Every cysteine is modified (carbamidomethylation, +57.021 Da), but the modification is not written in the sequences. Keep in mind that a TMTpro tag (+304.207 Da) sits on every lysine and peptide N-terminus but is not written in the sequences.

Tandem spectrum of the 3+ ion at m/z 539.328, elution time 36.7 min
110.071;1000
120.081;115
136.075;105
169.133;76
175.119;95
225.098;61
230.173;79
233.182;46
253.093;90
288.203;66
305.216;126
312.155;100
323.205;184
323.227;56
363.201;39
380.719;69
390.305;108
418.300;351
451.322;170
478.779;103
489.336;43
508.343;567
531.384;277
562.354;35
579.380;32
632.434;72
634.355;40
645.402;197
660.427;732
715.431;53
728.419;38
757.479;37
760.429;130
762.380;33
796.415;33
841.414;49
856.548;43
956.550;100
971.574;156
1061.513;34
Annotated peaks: 110.071 [imm. H], 660.427 [b3], 508.343 [y2], 418.300 [b1], 531.384 [b2], 645.402 [y3], 323.205 [y3(2+)], 451.322 [y1], 971.574 [b6], 760.429 [y4], 305.216 [tag ion], 390.305 [a1], 478.779 [y6(2+)], 312.155 [PVD internal], 956.550 [y6], 253.093 [DH internal], 632.434 [a3], 380.719 [y4(2+)], 225.098 [DH-CO internal], 856.548 [b5], 757.479 [b4]
Best candidate: LLEPVDHGK, probability 99%
Calculated monoisotopic mass: 1614.9590 Da
Bonds covered: 8 of 8
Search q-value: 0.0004
Protein's organism: Homo sapiens
Order taken from the database: none

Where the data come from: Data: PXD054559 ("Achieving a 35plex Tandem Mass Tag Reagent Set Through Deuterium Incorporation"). The sample was sourced from Homo sapiens. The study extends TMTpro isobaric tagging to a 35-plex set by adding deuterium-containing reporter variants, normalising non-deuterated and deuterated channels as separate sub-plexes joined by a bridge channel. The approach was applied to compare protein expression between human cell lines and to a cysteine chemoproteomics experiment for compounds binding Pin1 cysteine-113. Cell lysis in 8 M urea/EPPS, reduction (TCEP), alkylation (iodoacetamide), chloroform-methanol precipitation, Lys-C/trypsin digestion, TMTpro/TMTproD labelling with bridge channel, pooling, Sep-Pak desalting; Orbitrap Exploris 480 / Eclipse LC-MS/MS. Experimental condition: material: cells. Digested with trypsin. Which fragmentation method? HCD.